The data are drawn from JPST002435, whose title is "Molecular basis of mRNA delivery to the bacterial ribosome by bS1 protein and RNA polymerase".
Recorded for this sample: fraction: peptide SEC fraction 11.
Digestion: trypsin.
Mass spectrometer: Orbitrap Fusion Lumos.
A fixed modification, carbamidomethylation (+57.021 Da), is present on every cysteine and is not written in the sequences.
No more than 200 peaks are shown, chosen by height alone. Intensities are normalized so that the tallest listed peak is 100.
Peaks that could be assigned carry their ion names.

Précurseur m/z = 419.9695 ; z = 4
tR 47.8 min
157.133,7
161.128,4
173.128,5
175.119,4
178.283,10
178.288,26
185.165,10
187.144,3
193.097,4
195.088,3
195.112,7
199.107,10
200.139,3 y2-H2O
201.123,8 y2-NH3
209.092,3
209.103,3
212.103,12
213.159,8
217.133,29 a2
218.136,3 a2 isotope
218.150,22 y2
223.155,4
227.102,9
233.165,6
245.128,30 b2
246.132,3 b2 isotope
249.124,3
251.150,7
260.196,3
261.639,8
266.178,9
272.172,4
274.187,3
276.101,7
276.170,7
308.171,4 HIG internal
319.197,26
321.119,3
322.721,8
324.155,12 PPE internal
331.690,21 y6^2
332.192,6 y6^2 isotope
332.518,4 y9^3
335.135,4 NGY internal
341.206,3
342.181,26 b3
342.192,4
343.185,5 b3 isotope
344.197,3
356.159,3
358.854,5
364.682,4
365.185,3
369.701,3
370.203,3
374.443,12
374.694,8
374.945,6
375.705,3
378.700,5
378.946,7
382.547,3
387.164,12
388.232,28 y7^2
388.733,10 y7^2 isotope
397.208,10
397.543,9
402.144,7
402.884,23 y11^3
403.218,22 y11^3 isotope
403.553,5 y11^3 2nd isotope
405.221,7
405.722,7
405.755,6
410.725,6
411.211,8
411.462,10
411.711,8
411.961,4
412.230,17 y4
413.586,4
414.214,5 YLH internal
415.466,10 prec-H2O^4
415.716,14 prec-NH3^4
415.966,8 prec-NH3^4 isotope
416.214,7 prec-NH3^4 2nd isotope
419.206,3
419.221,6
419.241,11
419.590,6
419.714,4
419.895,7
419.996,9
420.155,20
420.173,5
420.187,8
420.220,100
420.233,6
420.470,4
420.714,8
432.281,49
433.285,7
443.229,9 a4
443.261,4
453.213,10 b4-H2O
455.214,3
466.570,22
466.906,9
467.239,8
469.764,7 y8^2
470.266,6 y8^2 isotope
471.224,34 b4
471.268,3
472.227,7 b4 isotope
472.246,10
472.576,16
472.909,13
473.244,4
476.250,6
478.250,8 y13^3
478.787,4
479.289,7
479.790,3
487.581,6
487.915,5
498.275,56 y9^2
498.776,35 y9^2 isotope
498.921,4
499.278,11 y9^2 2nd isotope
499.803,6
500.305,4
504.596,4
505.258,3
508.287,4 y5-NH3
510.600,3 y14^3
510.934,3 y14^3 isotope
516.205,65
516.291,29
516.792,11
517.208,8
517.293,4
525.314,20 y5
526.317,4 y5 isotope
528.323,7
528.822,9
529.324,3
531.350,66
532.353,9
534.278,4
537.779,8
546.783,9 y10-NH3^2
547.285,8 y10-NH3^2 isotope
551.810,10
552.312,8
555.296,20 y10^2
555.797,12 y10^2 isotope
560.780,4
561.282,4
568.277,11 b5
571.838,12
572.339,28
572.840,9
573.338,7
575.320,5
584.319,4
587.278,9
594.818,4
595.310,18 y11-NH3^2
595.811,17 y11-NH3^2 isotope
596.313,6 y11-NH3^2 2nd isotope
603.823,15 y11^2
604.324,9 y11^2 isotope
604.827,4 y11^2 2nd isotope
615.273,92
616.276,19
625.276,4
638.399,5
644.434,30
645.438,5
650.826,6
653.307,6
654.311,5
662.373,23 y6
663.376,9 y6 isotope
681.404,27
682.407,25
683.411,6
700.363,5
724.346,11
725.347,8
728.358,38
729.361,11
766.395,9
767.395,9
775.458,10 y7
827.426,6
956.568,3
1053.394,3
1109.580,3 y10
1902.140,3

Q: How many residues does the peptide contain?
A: Length: 15 residues.

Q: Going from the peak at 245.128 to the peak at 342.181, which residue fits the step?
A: The residue matching the gap of 97.053 is proline (P), residue mass 97.053.

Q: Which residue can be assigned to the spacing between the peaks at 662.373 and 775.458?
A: For a gap of 113.085, the match is leucine or isoleucine (L/I), with residue mass 113.084.

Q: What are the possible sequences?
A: FPPEPNGYLHIGHAK - very high

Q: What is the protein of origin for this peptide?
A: Glutamine--tRNA ligase (glnS, Q8X9H8), residues 32 to 46.

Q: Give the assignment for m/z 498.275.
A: mz=498.275; ion=y9^2; description=the last 9 residues (GYLHIGHAK), charge 2+

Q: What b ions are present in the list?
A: b2, b3, b4 and b5.

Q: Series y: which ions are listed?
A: y2, y4, y5, y6, y7, y8, y9, y10, y11, y13 and y14.